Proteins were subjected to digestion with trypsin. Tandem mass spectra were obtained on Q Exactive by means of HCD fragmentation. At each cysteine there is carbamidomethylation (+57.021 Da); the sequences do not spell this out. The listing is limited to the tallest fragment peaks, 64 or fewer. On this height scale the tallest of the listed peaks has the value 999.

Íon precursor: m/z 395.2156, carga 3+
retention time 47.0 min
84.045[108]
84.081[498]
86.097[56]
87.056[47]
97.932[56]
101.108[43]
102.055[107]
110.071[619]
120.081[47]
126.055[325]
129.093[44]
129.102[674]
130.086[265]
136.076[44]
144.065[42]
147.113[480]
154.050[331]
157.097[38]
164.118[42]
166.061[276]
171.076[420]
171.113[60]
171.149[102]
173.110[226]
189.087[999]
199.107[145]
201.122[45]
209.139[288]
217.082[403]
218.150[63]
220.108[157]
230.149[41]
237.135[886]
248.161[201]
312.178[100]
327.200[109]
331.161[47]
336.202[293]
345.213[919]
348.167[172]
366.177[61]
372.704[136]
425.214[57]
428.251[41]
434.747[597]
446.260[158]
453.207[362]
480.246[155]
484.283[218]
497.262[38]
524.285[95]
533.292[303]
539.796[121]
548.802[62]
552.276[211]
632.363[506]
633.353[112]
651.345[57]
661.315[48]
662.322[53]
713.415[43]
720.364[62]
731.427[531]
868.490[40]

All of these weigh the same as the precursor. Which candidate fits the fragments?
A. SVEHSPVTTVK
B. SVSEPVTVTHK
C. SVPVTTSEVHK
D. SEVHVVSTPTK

Choose D, SEVHVVSTPTK. Matching the b and y ions to the spectrum gives 6 for A, 3 for B, 3 for C and 16 for D.

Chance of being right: 99%
Peak assignments:
84.045 → immonium E-H2O
84.081 → immonium K-NH3
101.108 → immonium K
102.055 → immonium E
110.071 → immonium H
129.102 → y1-H2O+
130.086 → y1-NH3+
147.113 → y1+
171.113 → TP-CO internal
173.110 → y3++
189.087 → a2+
199.107 → TP internal
209.139 → VH-CO internal
217.082 → b2+
230.149 → y2-H2O+
237.135 → VH internal
248.161 → y2+
327.200 → y3-H2O+
336.202 → VHV internal
345.213 → y3+
348.167 → EVH-H2O internal
366.177 → EVH internal
425.214 → a4+
428.251 → y4-H2O+
434.747 → y8++
446.260 → y4+
453.207 → b4+
484.283 → y9++
524.285 → a5+
533.292 → y5+
539.796 → y10-H2O++
548.802 → y10++
552.276 → b5+
632.363 → y6+
651.345 → b6+
713.415 → y7-H2O+
720.364 → b7-H2O+
731.427 → y7+
868.490 → y8+